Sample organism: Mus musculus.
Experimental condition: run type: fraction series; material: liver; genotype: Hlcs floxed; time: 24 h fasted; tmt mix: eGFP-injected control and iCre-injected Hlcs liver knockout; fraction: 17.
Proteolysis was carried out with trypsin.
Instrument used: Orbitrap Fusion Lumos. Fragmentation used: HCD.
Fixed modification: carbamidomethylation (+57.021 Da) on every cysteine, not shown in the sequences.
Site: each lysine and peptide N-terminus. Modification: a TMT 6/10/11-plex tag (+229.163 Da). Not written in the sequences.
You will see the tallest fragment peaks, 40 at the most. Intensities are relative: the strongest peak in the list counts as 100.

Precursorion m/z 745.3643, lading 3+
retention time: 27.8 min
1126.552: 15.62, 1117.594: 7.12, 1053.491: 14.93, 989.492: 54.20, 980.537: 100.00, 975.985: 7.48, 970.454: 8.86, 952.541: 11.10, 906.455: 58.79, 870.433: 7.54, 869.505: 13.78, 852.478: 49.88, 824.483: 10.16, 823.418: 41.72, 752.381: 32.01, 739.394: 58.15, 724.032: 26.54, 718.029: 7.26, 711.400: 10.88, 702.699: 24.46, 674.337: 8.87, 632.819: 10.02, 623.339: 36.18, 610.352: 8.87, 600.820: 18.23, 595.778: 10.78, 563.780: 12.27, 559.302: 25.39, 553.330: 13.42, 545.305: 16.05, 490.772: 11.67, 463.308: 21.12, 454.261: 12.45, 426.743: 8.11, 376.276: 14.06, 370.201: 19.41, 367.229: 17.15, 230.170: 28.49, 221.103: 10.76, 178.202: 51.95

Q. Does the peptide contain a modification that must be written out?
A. Yes. Reportable: oxidation on M9 and oxidation on M10.

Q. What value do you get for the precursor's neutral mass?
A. That works out to 2233.071 Da: (m/z − 1.00728) × 3.

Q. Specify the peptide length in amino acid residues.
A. Length: 15 residues.

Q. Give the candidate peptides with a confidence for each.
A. HSVGELQHM(ox)M(ox)AECSK (confident, 99%)

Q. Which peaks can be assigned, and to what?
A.
| m/z | ion |
|---|---|
| 230.170 | whole tag |
| 367.229 | b1 |
| 370.201 | b5++ |
| 376.276 | y1 |
| 426.743 | b6++ |
| 454.261 | b2 |
| 463.308 | y2 |
| 490.772 | b7++ |
| 553.330 | b3 |
| 559.302 | b8++ |
| 610.352 | b4 |
| 623.339 | y3 |
| 632.819 | b9++ |
| 711.400 | a5 |
| 724.032 | precursor-CH4SO+++ |
| 739.394 | b5 |
| 752.381 | y4 |
| 823.418 | y5 |
| 824.483 | a6 |
| 852.478 | b6 |
| 906.455 | y6-CH4SO |
| 952.541 | a7 |
| 970.454 | y6 |
| 980.537 | b7 |
| 1053.491 | y7-CH4SO |
| 1117.594 | b8 |

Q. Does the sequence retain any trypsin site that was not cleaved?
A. Missed cleavages: none.

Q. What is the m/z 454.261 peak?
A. The ion b2 accounts for m/z 454.261: the first 2 residues (HS), charge 1+.

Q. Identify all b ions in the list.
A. b1, b2, b3, b4, b5, b6, b7, b8 and b9.

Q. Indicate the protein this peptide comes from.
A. Carnitine O-palmitoyltransferase 2, mitochondrial (Cpt2, P52825), residues 523 to 537.